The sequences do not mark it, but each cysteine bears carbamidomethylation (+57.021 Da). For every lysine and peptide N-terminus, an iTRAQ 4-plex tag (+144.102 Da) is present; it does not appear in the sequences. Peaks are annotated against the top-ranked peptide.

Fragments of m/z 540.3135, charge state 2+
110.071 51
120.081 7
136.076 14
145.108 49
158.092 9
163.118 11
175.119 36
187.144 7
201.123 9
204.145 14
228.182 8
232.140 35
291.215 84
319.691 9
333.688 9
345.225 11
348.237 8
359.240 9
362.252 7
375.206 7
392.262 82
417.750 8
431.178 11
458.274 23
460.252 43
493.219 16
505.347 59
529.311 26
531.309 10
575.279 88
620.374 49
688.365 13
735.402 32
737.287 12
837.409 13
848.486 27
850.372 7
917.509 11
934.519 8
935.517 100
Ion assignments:
b4 575.279
y1 291.215
y2 392.262
y3 505.347
y4 620.374
tag ion 145.108
b3 460.252
b1 232.140
y5 735.402
y6 848.486
a1 204.145
b5 688.365
b2 345.225
precursor-H2O^2+ 531.309
Possible identities: {"SLN[Deamidated]DITK": "99%"}
Formula: C41[13C]6H82N10[15N]2O16
Calculated mass: 1078.6114 Da
Intensity explained: 58%
Backbone bonds with an ion: 6 of 6
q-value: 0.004
Species: Mus musculus
Residues whose order the peaks leave open: none

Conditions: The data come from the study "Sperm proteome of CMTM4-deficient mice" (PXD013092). The sample originates from Mus musculus. Recorded for this sample: material: sperm; itraq mix: Cmtm4 knockout and wild type. Digest: trypsin. MS instrument: Q Exactive.